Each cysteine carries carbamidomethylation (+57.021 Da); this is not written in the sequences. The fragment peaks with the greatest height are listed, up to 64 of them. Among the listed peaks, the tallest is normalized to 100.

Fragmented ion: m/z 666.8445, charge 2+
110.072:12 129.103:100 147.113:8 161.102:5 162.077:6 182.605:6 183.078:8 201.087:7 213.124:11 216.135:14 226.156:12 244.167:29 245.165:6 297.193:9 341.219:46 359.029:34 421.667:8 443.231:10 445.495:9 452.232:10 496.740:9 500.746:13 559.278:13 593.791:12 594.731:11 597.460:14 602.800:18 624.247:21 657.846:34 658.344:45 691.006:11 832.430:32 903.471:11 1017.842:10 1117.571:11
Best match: SKVDAPVEKPPK with a calcium ion in place of two protons (+37.947 Da); the site is not settled
Certainty: 0.90
Observed mass: 1331.674 Da
Fragment assignments:
mz,ion
129.103,y1-H2O
147.113,y1
216.135,b2
226.156,y2-H2O
244.167,y2
297.193,b3-H2O
341.219,y3
443.231,y8-H2O++
452.232,y8++
496.740,b9++
500.746,y9-H2O++
559.278,y10++
593.791,b11++
657.846,prec-H2O++
658.344,prec-NH3++
832.430,y7
903.471,y8
1117.571,y10

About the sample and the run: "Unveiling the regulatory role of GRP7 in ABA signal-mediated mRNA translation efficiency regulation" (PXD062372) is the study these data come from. The sample under study is from Arabidopsis thaliana. Sample conditions: material: seedlings, 3 days old; strain: Col-0; genotype: pACTIN2::FLAG-eL18y transgenic; extract: anti-FLAG immunoprecipitate; method: in-gel digest, nanoLC-MS/MS Q Exactive. Digestion protease: trypsin. Fragmentation = HCD.